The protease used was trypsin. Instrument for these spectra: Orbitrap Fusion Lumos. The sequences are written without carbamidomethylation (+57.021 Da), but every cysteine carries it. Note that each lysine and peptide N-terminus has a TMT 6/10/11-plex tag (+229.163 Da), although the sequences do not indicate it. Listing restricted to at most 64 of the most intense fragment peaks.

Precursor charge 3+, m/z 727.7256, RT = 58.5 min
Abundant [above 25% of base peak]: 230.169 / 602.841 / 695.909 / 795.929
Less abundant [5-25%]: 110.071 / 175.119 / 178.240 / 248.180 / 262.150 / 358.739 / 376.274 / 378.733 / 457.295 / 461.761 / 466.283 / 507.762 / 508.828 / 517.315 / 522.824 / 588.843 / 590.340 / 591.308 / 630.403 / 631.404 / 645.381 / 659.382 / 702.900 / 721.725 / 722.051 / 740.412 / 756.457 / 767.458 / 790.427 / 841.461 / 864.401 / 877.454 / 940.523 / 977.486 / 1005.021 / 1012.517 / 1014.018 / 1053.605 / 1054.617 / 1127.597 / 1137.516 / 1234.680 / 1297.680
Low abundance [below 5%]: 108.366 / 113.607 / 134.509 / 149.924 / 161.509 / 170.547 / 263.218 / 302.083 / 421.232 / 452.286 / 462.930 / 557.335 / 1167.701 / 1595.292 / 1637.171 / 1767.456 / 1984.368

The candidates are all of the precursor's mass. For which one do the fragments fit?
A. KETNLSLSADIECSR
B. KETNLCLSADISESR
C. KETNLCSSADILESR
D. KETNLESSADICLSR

B = KETNLCLSADISESR. Matched b and y fragment ions: 6 for A, 13 for B, 8 for C and 6 for D.

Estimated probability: 0.99
Assigned peaks: 175.119 = y1 | 262.150 = y2 | 591.308 = y5 | 864.401 = y8 | 977.486 = y9 | 1137.516 = y10 | 358.739 = b2++ | 466.283 = b4++ | 522.824 = b5++ | 602.841 = b6++ | 659.382 = b7++ | 702.900 = b8++ | 795.929 = b10++ | 721.725 = prec-H2O+++ | 722.051 = prec-NH3+++ | 230.169 = intact tag